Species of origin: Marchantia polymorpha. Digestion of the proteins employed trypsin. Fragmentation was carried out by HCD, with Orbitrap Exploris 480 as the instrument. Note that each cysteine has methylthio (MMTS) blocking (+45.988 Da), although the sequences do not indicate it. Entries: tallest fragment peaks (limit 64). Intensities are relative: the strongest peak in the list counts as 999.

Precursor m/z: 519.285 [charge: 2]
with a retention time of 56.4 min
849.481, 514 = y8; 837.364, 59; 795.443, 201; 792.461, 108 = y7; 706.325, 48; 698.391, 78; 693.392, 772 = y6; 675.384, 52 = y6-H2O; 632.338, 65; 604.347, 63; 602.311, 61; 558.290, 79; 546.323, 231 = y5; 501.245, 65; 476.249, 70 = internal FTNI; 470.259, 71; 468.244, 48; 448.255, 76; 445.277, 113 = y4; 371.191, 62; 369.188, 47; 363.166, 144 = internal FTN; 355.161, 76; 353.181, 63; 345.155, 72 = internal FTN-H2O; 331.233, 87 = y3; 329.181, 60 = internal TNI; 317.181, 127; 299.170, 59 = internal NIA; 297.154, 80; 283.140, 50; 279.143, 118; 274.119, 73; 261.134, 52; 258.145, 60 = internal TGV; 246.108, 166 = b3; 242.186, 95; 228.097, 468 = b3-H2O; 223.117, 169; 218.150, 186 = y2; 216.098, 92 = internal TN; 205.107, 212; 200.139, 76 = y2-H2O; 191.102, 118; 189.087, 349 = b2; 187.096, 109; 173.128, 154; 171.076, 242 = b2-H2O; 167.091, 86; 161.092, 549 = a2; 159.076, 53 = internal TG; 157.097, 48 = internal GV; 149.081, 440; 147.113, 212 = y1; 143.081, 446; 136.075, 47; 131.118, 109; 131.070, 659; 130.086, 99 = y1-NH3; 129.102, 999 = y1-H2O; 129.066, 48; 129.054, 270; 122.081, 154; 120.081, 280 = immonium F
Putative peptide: STGVFTNIAK 99%
Calculated mass: 1036.5553 Da; Bond coverage: 8 of 9; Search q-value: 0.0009; Taxon: Marchantia polymorpha; Measured neutral mass: 1036.555 Da; Cleavage: one end was not made by the enzyme; Order not fixed by the main ion series: S1-T2